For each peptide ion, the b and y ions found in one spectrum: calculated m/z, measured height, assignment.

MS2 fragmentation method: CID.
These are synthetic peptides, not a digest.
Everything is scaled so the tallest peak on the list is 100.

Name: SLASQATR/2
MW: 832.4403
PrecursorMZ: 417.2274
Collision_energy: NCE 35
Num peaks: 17
175.119 3 y1
201.123 36 b2
238.135 1 y4(2+)
272.160 13 b3
276.167 6 y2
281.651 1 y5(2+)
317.169 8 y6(2+)
347.204 8 y3
359.193 5 b4
373.711 2 y7(2+)
475.262 7 y4
487.251 3 b5
558.288 4 b6
562.294 25 y5
633.331 100 y6
659.336 4 b7
746.416 1 y7

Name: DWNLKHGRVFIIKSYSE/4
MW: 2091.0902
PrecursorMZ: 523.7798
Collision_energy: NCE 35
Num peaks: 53
148.060 2 y1
235.092 13 y2
265.470 1 b6(3+)
284.477 20 b7(3+)
302.114 17 b2
307.145 1 y5(2+)
329.171 3 b5(2+)
336.510 1 b8(3+)
363.687 4 y6(2+)
369.533 2 b9(3+)
398.156 7 y3
416.156 10 b3
418.556 10 b10(3+)
420.229 5 y7(2+)
426.212 4 b7(2+)
456.251 25 b11(3+)
479.261 55 y12(3+)
485.188 28 y4
493.945 12 b12(3+)
504.262 12 b8(2+)
529.241 5 b4
536.644 4 b13(3+)
543.297 3 y9(2+)
553.796 10 b9(2+)
559.654 12 y14(3+)
565.654 4 b14(3+)
597.669 100 y15(3+)
613.283 49 y5
620.009 12 b15(3+)
621.348 7 y10(2+)
627.331 23 b10(2+)
649.020 64 b16(3+)
649.859 54 y11(2+)
657.336 10 b5
659.695 46 y16(3+)
683.873 77 b11(2+)
718.388 52 y12(2+)
726.367 26 y6
740.415 51 b12(2+)
782.436 6 y13(2+)
794.394 1 b6
804.462 12 b13(2+)
838.978 4 y14(2+)
839.451 9 y7
847.978 18 b14(2+)
851.416 1 b7
929.510 1 b15(2+)
973.026 1 b16(2+)
986.519 1 y8
989.039 1 y16(2+)
1007.517 1 b8
1085.588 1 y9
1241.689 1 y10

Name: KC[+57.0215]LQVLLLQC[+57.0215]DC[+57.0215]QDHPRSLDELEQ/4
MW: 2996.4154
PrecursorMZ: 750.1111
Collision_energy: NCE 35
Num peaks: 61
265.641 1 b4(2+)
276.119 1 y2
289.133 1 b2
315.176 1 b5(2+)
371.718 1 b6(2+)
389.203 1 y3
402.217 1 b3
428.260 1 b7(2+)
484.802 1 b8(2+)
489.567 1 y12(3+)
495.249 1 y8(2+)
518.246 1 y4
530.276 1 b4
542.911 1 y13(3+)
548.831 1 b9(2+)
581.253 1 y14(3+)
612.304 1 y10(2+)
628.846 1 b10(2+)
629.344 3 b5
633.273 1 y5
634.597 1 y15(3+)
669.818 1 y11(2+)
670.318 1 b16(3+)
677.283 2 y16(3+)
686.360 1 b11(2+)
714.977 3 y17(3+)
722.352 1 b17(3+)
742.428 2 b6
766.375 1 b12(2+)
789.057 1 b19(3+)
790.367 1 y19(3+)
813.862 1 y13(2+)
827.400 1 b20(3+)
833.389 1 y7
855.512 3 b7
866.076 1 y21(3+)
870.414 3 b21(3+)
871.376 4 y14(2+)
908.109 23 b22(3+)
951.123 100 b23(3+)
951.391 100 y15(2+)
956.447 1 b15(2+)
957.114 1 y23(3+)
968.596 1 b8
989.490 1 y8
1004.974 1 b16(2+)
1015.421 6 y16(2+)
1071.963 3 y17(2+)
1086.543 1 y9
1096.655 1 b9
1126.540 1 b18(2+)
1128.505 2 y18(2+)
1185.047 1 y19(2+)
1223.601 1 y10
1234.581 1 y20(2+)
1240.596 1 b20(2+)
1256.685 1 b10
1298.610 1 y21(2+)
1338.628 1 y11
1531.743 1 b12
1774.828 1 b14

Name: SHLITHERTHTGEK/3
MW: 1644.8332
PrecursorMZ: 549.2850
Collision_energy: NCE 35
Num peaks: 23
167.092 1 y3(2+)
225.098 21 b2
226.137 1 b4(2+)
333.177 1 y3
338.182 10 b3
409.711 1 b7(2+)
414.720 4 y7(2+)
434.225 1 y4
451.266 2 b4
479.241 3 y8(2+)
487.762 2 b8(2+)
571.283 1 y5
598.294 9 y10(2+)
606.815 6 b10(2+)
654.836 36 y11(2+)
657.339 3 b11(2+)
672.331 2 y6
685.850 3 b12(2+)
711.378 100 y12(2+)
750.371 22 b13(2+)
818.416 3 b7
828.432 1 y7
1195.581 2 y10

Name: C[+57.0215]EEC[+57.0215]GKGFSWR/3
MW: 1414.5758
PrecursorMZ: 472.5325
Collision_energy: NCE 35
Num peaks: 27
175.119 5 y1
181.103 2 y2(2+)
290.081 13 b2
298.153 5 y4(2+)
326.664 4 y5(2+)
361.198 2 y2
382.639 4 b6(2+)
390.711 3 y6(2+)
411.149 1 b7(2+)
419.123 30 b3
419.222 30 y7(2+)
448.230 38 y3
484.684 1 b8(2+)
499.237 28 y8(2+)
528.200 2 b9(2+)
563.759 100 y9(2+)
579.154 6 b4
595.299 11 y4
621.239 4 b10(2+)
628.280 25 y10(2+)
636.175 4 b5
652.320 30 y5
764.270 4 b6
780.415 1 y6
821.292 1 b7
837.437 1 y7
968.360 1 b8

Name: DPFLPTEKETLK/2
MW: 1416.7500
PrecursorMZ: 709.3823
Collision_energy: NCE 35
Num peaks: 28
213.087 1 b2
260.197 1 y2
360.155 18 b3
361.245 5 y3
374.216 1 y6(2+)
464.742 1 b8(2+)
473.239 16 b4
473.266 16 y8(2+)
490.287 1 y4
529.808 6 y9(2+)
570.292 1 b5
579.787 1 b10(2+)
603.342 12 y10(2+)
618.382 3 y5
636.330 1 b11(2+)
651.869 100 y11(2+)
671.340 1 b6
747.425 1 y6
800.383 2 b7
848.472 1 y7
928.477 2 b8
945.525 59 y8
1057.520 1 b9
1058.609 8 y9
1158.568 1 b10
1205.678 1 y10
1271.652 2 b11
1302.730 1 y11

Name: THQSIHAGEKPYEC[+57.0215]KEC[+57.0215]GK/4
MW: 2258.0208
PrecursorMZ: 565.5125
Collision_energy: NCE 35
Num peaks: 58
184.090 1 b3(2+)
204.134 3 y2
235.454 1 b6(3+)
239.114 37 b2
247.107 1 y4(2+)
259.133 1 b7(3+)
261.116 2 y6(3+)
278.140 1 b8(3+)
284.148 1 b5(2+)
311.155 4 y5(2+)
321.154 1 b9(3+)
352.677 40 b6(2+)
364.165 11 y3
367.172 10 b3
388.196 13 b7(2+)
390.835 4 y9(3+)
391.170 34 y6(2+)
396.204 4 b11(3+)
416.707 2 b8(2+)
433.534 5 y10(3+)
450.558 6 b12(3+)
454.204 5 b4
481.228 7 b9(2+)
493.208 15 y4
493.572 15 b13(3+)
495.555 2 y12(3+)
519.234 22 y13(3+)
537.223 11 y8(2+)
545.275 14 b10(2+)
546.916 19 b14(3+)
567.289 1 b5
585.750 16 y9(2+)
589.614 3 b15(3+)
593.802 1 b11(2+)
621.302 7 y5
631.626 37 y16(3+)
632.628 15 b16(3+)
649.797 26 y10(2+)
685.972 7 b17(3+)
704.347 8 b6
714.318 13 y11(2+)
739.855 32 b13(2+)
742.829 56 y12(2+)
775.385 8 b7
778.348 100 y13(2+)
781.333 13 y6
819.870 4 b14(2+)
832.406 1 b8
883.918 2 b15(2+)
903.419 3 y15(2+)
910.376 7 y7
948.439 2 b16(2+)
961.449 1 b9
1010.964 1 y17(2+)
1056.965 1 b18(2+)
1073.439 1 y8
1089.544 1 b10
1170.492 8 y9